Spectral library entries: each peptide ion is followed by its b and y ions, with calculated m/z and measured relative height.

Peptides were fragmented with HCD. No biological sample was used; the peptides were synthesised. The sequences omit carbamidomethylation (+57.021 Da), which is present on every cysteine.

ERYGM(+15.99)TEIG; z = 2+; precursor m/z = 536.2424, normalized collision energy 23
BEGIN PEAKS
883.361;1.00 b7
442.184;0.54 b7²⁺
189.123;0.33 y2
498.726;0.30 b8²⁺
754.319;0.09 b6
653.271;0.07 b5
286.151;0.05 b2
377.663;0.03 b6²⁺
449.214;0.02 b3
786.334;0.02 y7
END PEAKS

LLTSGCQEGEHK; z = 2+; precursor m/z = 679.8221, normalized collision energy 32
BEGIN PEAKS
1132.469;1.00 y10
1031.421;0.62 y9
227.175;0.52 b2
944.389;0.49 y8
566.738;0.44 y10²⁺
284.172;0.27 y2
470.236;0.24 y4
516.214;0.24 y9²⁺
472.698;0.14 y8²⁺
887.368;0.14 y7
599.278;0.13 y5
623.280;0.13 y11²⁺
147.113;0.11 y1
328.223;0.10 b3
727.337;0.10 y6
444.187;0.06 y7²⁺
1245.553;0.06 y11
413.214;0.03 y3
1212.531;0.01 b11
END PEAKS

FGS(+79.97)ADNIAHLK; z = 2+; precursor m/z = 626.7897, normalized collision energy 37
BEGIN PEAKS
468.293;1.00 y4
397.256;0.90 y3
810.447;0.79 y7
260.197;0.62 y2
695.420;0.58 y6
147.113;0.56 y1
205.097;0.35 b2
581.377;0.33 y5
881.484;0.30 y8
372.096;0.15 b3
348.214;0.05 y6²⁺
END PEAKS

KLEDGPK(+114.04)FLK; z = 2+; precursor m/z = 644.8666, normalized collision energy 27
BEGIN PEAKS
803.477;1.00 y6
1047.547;0.95 y8
1160.631;0.76 y9
486.256;0.74 b4
918.504;0.48 y7
147.113;0.39 y1
1142.620;0.39 b9
1029.536;0.33 b8
242.186;0.24 b2
260.197;0.19 y2
746.456;0.17 y5
882.468;0.17 b7
371.229;0.15 b3
407.265;0.14 y3
571.814;0.11 b9²⁺
580.819;0.11 y9²⁺
515.272;0.08 b8²⁺
543.277;0.06 b5
END PEAKS

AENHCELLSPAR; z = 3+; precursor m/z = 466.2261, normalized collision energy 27
BEGIN PEAKS
430.241;1.00 y4
543.325;0.51 y5
343.209;0.49 y3
854.346;0.36 b7
741.262;0.30 b6
172.108;0.13 y3²⁺
215.624;0.09 y4²⁺
371.135;0.09 b6²⁺
427.677;0.09 b7²⁺
598.796;0.09 y10²⁺
175.119;0.08 y1
201.087;0.06 b2
656.409;0.06 y6
246.156;0.04 y2
612.219;0.04 b5
967.430;0.04 b8
527.735;0.03 b9²⁺
541.774;0.03 y9²⁺
663.317;0.03 y11²⁺
452.189;0.02 b4
484.219;0.02 b8²⁺
945.482;0.02 y8
272.166;0.01 y5²⁺
END PEAKS